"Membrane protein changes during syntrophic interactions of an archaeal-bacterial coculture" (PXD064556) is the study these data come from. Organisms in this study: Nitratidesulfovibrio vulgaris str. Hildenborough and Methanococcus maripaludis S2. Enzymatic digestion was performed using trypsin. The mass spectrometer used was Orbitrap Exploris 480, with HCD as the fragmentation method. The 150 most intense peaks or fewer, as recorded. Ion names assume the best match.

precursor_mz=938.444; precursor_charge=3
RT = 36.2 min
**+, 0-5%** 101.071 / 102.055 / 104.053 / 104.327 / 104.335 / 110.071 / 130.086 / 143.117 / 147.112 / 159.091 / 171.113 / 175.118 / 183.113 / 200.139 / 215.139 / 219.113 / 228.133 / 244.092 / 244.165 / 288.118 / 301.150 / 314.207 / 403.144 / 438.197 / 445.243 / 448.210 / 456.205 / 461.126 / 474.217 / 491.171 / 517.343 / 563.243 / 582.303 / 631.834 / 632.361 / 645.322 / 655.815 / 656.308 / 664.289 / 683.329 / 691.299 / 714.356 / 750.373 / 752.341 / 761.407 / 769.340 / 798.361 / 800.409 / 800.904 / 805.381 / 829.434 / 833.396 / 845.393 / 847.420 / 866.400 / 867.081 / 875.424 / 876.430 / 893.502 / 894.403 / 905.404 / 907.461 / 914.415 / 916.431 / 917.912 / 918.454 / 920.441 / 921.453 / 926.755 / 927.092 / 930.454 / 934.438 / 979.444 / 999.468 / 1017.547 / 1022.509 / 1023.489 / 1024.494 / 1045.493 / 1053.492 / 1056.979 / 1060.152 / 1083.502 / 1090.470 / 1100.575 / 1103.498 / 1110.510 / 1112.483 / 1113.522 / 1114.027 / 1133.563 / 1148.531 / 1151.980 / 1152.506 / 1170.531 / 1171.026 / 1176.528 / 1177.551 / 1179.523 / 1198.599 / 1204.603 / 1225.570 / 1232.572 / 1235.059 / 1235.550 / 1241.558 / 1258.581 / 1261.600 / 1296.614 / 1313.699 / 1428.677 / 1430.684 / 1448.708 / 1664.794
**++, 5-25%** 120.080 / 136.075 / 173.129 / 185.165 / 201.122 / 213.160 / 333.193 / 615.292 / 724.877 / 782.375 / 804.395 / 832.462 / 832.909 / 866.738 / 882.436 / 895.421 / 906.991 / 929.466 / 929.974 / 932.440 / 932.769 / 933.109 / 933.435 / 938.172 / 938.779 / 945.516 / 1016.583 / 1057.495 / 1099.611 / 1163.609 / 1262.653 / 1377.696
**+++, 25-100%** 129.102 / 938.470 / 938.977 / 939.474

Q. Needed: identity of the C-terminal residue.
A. K (lysine).

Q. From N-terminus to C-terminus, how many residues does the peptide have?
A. The peptide is 23 residues long.

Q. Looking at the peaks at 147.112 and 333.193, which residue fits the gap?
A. The spacing comes out at 186.081. That corresponds to tryptophan (W), residue mass 186.079.

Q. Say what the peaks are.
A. [(129.102, "y1-H2O"), (932.769, "parent-H2O^3+ 13C"), (932.440, "parent-H2O^3+"), (933.109, "parent-H2O^3+ 13C2"), (333.193, "y2"), (804.395, "y6"), (136.075, "Imm-Y"), (895.421, "y22^3+"), (1235.059, "y20^2+"), (1171.026, "y19^2+ 13C"), (1056.979, "y17^2+"), (147.112, "y1"), (999.468, "y16^2+"), (102.055, "a1"), (474.217, "b4"), (448.210, "y3"), (1113.522, "y18^2+"), (1170.531, "y19^2+"), (691.299, "y5"), (101.071, "Imm-Q"), (130.086, "y1-NH3"), (456.205, "b4-H2O"), (159.091, "Imm-W"), (1090.470, "b9-H2O"), (1232.572, "b21-NH3^2+"), (1114.027, "y18^2+ 13C"), (683.329, "b6-H2O"), (1176.528, "y9"), (979.444, "b8"), (645.322, "y10^2+"), (1053.492, "b18-NH3^2+"), (798.361, "b7-H2O"), (563.243, "y4")]

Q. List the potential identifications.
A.
#1 ESKENIDYEVTTDLDKEIQDDWK, 99%
Probable co-eluting peptide: IVTDADVM(ox)AIAEDITKR (2+, m/z 938.99): y1 175.118, b2 213.160, b3 314.207, y4 517.343, b6 615.292, y6 761.407, y10 1163.609, y12 1377.696